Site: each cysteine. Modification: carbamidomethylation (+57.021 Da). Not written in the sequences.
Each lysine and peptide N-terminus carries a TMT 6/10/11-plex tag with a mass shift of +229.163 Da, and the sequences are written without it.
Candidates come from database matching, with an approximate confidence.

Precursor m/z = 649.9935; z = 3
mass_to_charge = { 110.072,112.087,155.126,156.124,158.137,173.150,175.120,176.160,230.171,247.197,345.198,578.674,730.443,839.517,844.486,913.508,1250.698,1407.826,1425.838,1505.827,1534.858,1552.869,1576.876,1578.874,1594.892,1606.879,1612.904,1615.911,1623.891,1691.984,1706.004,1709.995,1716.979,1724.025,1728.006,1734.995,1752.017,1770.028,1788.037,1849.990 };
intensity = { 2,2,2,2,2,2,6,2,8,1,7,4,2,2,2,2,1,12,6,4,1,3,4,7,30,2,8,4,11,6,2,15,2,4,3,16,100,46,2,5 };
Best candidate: DHKS(+79.97)NS(+79.97)KER
Conf.: 90%
PTMs: phosphorylation on S4 and phosphorylation on S6
Elemental formula: C67[13C]12H135N20[15N]3O29P2
Share of listed intensity explained: 10%
Protein match: Peptidyl-prolyl cis-trans isomerase G (PPIG, Q13427)
Residues: 428-436
Taxon: Homo sapiens
Order taken from the database: H2-K3, S4-E8
Fragment annotation:
m/z 230.17: intact tag
m/z 345.20: b1+
m/z 175.12: y1+
m/z 1505.83: y8-H3PO4+
m/z 112.09: imm. R-NH3
m/z 110.07: imm. H
m/z 844.49: y5-H3PO4+
m/z 839.52: b3+
m/z 730.44: y4-H3PO4+

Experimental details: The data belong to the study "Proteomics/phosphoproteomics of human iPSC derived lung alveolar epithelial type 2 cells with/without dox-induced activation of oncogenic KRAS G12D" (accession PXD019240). The origin of the sample is Homo sapiens. The digesting enzyme was trypsin. Data acquired on Q Exactive HF-X. Fragments with a clear isotope pattern were recalculated as singly charged ions.